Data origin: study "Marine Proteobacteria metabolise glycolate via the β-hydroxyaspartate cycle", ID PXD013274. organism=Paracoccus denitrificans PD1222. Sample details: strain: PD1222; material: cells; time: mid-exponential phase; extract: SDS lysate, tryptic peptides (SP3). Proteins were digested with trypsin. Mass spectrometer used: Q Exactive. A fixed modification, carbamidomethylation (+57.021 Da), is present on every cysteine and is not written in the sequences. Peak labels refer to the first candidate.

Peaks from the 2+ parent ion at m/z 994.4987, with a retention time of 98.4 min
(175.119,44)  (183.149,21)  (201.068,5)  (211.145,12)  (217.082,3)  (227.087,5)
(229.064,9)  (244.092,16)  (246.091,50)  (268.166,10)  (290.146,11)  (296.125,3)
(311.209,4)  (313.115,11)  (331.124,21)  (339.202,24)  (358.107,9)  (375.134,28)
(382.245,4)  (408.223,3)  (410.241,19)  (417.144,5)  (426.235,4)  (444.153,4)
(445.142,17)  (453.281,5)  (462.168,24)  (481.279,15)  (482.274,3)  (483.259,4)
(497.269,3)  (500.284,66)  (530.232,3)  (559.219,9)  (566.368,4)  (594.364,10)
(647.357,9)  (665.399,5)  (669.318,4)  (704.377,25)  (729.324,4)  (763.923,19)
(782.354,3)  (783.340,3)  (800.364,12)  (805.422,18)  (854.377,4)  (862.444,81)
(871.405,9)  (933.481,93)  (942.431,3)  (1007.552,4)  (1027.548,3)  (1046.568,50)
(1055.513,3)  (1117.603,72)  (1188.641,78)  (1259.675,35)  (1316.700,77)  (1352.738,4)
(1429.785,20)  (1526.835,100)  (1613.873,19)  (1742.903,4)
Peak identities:
* 175.12 = y1
* 290.15 = y2
* 500.28 = y4
* 647.36 = y5
* 704.38 = y6
* 805.42 = y7
* 862.44 = y8
* 933.48 = y9
* 1046.57 = y10
* 1117.60 = y11
* 1188.64 = y12
* 1259.68 = y13
* 1316.70 = y14
* 1429.79 = y15
* 1526.84 = y16
* 763.92 = y16++
* 1613.87 = y17
* 1742.90 = y18
* 246.09 = b2
* 375.13 = b3
* 462.17 = b4
* 559.22 = b5
* 729.32 = b7
* 800.36 = b8
* 871.41 = b9
* 942.43 = b10
* 1055.51 = b11
* 482.27 = y4-H2O
* 483.26 = y4-NH3
* 229.06 = b2-NH3
* 358.11 = b3-NH3
* 444.15 = b4-H2O
* 445.14 = b4-NH3
* 782.35 = b8-H2O
* 783.34 = b8-NH3
* 854.38 = b9-NH3
* 183.15 = internal-PL-CO
* 211.15 = internal-PL
* 217.08 = internal-ES
* 244.09 = internal-NE
* 268.17 = internal-PLG
* 313.12 = internal-NES-H2O
* 331.12 = internal-NES
* 339.20 = internal-PLGA
* 410.24 = internal-PLGAA
* 481.28 = internal-PLGAAA
Top candidate: MNESPLGAAALAGTGFPIDR
Match confidence: 0.99
Other candidates: -
Mods: none | Formula: C86H138N24O28S | Calculated mass: 1986.9833 Da | Precursor error: -0.2 ppm | Matched intensity: 94% | Bond coverage: 17 of 19 | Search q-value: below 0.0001 | Source protein: Argininosuccinate lyase (argH, A1B3M0) | Position in protein: 197-216 | Species: Paracoccus denitrificans | Observed mass: 1986.983 Da